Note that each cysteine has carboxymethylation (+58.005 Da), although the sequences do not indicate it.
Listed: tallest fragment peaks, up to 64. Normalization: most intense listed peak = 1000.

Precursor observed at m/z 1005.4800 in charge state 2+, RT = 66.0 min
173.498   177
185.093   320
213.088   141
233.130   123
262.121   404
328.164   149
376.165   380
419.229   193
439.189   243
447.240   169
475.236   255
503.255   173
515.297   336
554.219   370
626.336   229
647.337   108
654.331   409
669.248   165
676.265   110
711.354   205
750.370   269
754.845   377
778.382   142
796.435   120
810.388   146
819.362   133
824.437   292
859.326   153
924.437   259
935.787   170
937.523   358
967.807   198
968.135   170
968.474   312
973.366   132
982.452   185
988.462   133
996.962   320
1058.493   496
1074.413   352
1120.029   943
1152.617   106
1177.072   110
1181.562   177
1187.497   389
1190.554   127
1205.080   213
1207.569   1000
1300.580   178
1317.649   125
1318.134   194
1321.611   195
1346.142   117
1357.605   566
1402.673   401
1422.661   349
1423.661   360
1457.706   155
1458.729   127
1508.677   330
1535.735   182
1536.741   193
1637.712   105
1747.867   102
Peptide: FNNVITNPQGDYDINTGK
Confidence in the match: 0.99
Mods: none
Molecular formula: C87H132N24O31
Share of listed intensity explained: 27%
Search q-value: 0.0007
Fragment matches: y4 419.229 | y6 647.337 | y9 982.452 | y11 1207.569 | y12 1321.611 | y13 1422.661 | y14 1535.735 | b2 262.121 | b3 376.165 | b4 475.236 | y11-NH3 1190.554 | a4 447.240 | int. NNV 328.164 | int. PQGDYD 676.265 | y13 13C 1423.661 | y14 13C 1536.741

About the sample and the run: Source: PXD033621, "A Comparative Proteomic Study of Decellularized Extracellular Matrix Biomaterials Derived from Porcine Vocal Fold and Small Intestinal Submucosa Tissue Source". The biological source of the sample is Sus scrofa. Experimental condition: material: small intestinal submucosa; treatment: decellularized (commercial). The digest was prepared with trypsin. Measured on Orbitrap Fusion.